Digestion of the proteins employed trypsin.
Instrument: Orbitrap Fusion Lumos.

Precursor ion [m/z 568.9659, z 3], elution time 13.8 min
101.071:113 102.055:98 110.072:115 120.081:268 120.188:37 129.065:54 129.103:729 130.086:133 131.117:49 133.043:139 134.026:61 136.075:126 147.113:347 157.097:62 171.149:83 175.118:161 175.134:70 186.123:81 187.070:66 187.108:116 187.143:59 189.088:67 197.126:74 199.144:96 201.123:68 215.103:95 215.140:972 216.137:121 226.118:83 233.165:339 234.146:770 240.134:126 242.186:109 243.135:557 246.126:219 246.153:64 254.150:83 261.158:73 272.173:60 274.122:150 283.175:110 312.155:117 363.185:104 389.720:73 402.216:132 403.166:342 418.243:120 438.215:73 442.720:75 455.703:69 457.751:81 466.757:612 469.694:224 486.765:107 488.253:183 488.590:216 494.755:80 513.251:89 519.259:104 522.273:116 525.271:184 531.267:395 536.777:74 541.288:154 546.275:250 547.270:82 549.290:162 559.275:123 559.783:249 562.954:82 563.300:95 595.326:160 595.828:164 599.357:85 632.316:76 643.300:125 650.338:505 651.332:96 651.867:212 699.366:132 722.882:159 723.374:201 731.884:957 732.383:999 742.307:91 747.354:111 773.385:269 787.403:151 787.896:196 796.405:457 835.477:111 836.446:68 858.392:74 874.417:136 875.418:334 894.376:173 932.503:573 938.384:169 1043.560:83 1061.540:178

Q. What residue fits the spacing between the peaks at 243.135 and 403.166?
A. A gap of 160.031 fits cysteine (C) with carbamidomethylation, residue mass 160.031.

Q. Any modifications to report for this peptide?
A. Yes. Mods: carbamidomethylation on C3.

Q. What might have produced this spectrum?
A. LEC[+57.0215]LKEPGKTSVESK, 0.99

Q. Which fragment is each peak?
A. y1 = 147.113; y2 = 234.146; y3 = 363.185; y5 = 549.290; y6 = 650.338; y7^2 = 389.720; y9 = 932.503; y9^2 = 466.757; y10 = 1061.540; y11^2 = 595.326; y12^2 = 651.867; y13^2 = 731.884; y14^2 = 796.405; b2 = 243.135; b3 = 403.166; b6 = 773.385; y1-18 = 129.103; y1-17 = 130.086; y2-18 = 216.137; y9-18^2 = 457.751; y10-18^2 = 522.273; y13-18^2 = 722.882; y13-17^2 = 723.374; y14-18^2 = 787.403; y14-17^2 = 787.896; a2 = 215.140; int(GK) = 186.123; int(SV) = 187.108; int(TS) = 189.088; int(LK) = 242.186; int(C[+57.0215]L-28) = 246.126; int(C[+57.0215]L) = 274.122; int(PGK) = 283.175; int(C[+57.0215]LK) = 402.216; imm. E = 102.055; imm. C(cam) = 133.043; y11^2 13C = 595.828; y13^2 13C = 732.383

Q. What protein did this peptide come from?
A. Calcium-binding tyrosine phosphorylation-regulated protein (CABYR, O75952), residues 80 to 94.

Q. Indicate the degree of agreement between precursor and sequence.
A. The error is -0.3 ppm relative to the theoretical m/z of 568.9661.

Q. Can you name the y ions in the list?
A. y1, y2, y3, y5, y6, y7, y9, y10, y11, y12, y13 and y14.